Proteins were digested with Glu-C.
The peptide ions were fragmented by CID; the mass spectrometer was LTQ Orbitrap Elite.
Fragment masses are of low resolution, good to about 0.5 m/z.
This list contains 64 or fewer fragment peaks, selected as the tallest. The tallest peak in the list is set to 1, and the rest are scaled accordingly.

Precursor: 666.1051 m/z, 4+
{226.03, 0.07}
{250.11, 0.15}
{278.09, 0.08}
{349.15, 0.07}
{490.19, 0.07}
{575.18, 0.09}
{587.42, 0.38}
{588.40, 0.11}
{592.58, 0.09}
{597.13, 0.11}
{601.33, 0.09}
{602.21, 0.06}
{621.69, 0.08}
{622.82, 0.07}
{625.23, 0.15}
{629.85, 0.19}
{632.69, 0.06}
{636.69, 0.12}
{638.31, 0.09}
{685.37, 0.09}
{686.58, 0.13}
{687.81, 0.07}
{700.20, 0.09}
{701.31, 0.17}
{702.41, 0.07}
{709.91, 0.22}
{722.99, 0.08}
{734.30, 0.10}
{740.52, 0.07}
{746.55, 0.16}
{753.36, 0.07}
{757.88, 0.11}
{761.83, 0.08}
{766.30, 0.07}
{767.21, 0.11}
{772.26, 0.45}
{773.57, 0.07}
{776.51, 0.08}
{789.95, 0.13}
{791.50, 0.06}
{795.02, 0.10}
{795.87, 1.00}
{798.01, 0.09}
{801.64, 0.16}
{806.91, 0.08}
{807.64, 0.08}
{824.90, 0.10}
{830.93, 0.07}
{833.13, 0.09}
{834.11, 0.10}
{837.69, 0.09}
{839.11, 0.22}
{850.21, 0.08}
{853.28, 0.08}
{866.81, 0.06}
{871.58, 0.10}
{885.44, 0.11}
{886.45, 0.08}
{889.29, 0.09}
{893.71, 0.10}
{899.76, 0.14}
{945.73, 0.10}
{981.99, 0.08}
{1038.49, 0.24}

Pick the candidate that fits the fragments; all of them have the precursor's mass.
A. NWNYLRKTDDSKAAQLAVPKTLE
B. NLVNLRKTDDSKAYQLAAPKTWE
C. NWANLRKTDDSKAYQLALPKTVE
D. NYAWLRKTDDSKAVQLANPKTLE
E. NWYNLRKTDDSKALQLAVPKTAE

NYAWLRKTDDSKAVQLANPKTLE, option D.

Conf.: very high, 99%
Peak assignments:
795.87: y21^3+
772.26: y7
587.42: y5
1038.49: b18^2+
709.91: y19^3+
701.31: y6
250.11: a2
885.44: y8
757.88: y14^2+
588.40: y5 isotope
824.90: b14^2+
945.73: b16^2+
889.29: b15^2+
700.20: y13^2+
592.58: y11^2+
886.45: y8 isotope
278.09: b2
702.41: y6 isotope
349.15: b3
490.19: y4